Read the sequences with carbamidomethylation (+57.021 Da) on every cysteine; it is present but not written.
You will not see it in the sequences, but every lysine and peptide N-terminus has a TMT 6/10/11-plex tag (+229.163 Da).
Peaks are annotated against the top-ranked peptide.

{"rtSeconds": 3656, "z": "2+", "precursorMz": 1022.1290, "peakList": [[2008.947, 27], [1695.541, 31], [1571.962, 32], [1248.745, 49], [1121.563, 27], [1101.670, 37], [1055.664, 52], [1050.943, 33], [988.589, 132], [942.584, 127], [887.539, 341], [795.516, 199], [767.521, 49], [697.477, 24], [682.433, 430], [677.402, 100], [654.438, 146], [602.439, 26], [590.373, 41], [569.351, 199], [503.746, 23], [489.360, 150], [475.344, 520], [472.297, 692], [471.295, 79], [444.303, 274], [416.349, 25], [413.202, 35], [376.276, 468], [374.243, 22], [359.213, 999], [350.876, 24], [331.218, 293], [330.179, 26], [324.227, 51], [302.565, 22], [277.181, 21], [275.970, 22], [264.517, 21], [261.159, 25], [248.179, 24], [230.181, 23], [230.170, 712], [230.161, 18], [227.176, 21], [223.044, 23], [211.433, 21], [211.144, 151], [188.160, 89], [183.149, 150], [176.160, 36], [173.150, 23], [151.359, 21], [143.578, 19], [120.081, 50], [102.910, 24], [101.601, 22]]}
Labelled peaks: 376.276 y1 +K | 475.344 y2 +V | 590.373 y3 +D | 677.402 y4 +S | 887.539 y6 +PL | 988.589 y7 +T | 1101.670 y8 +I | 1248.745 y9 +F | 1571.962 y12 +PLI | 359.213 b1 +E | 472.297 b2 +L | 569.351 b3 +P | 682.433 b4 +L | 795.516 b5 +I | 942.584 b6 +F | 1055.664 b7 +I | 331.218 a1 | 444.303 a2 | 654.438 a4 | 767.521 a5 | 183.149 int(LP-CO) | 211.144 int(LP) | 227.176 int(LI) | 261.159 int(IF) | 324.227 int(LPL) | 374.243 int(LIF) | 413.202 int(PLSD) | 471.295 int(PLIF) | 120.081 imm(F) | 230.170 whole tag
Candidates, best first:
1) ELPLIFITPLSDVK (99%)
Mods: only the fixed ones | Chemical formula: C92[13C]8H165N17[15N]2O25 | Backbone bonds with an ion: 12 of 13 | Source protein: Titin (Ttn, A2ASS6) | Stretches of unproven order: P9-L10

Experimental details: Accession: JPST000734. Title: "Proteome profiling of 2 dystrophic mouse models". The sample originates from Mus musculus. Experimental condition: strain: C57BL/6 background; material: tibialis anterior muscle; health: mixed: healthy and Duchenne muscular dystrophy models; multiplexed genotypes: wild type, mdx, mdx52 (3 mice each); fraction: IEF fraction 64. Digest: trypsin. Instrument and fragmentation method: Q Exactive, HCD.